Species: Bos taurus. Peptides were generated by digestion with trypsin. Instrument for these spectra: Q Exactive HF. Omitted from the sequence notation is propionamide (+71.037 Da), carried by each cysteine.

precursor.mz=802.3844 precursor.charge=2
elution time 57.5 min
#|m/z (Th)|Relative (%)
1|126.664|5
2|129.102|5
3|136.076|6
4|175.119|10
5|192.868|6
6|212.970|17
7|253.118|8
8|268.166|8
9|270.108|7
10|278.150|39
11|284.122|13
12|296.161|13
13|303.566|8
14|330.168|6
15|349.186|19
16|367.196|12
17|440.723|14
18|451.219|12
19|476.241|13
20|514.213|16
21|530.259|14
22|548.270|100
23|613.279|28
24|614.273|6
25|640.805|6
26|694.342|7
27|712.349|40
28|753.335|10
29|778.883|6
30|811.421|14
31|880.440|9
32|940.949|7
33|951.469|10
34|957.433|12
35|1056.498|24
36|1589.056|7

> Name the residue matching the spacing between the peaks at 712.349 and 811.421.
Delta = 99.072; match: valine (V) (residue mass 99.068).

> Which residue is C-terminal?
Tyrosine [Y].

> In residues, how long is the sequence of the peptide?
15 residues.

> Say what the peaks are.
548.270 (y5); 712.349 (b7); 278.150 (internal PPT-H2O); 613.279 (b6); 1056.498 (b10); 514.213 (internal PADTE); 530.259 (y5-H2O); 811.421 (b8); 296.161 (internal PPT); 284.122 (internal PAD); 367.196 (internal APPT); 451.219 (y4); 253.118 (y2); 268.166 (b3); 694.342 (b7-H2O); 136.076 (Imm-Y)

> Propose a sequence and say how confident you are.
VPADTEVVCAPPTAY
Probability: 99%

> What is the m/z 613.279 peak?
The identity of the m/z 613.279 peak is b6: the first 6 residues (VPADTE), charge 1+.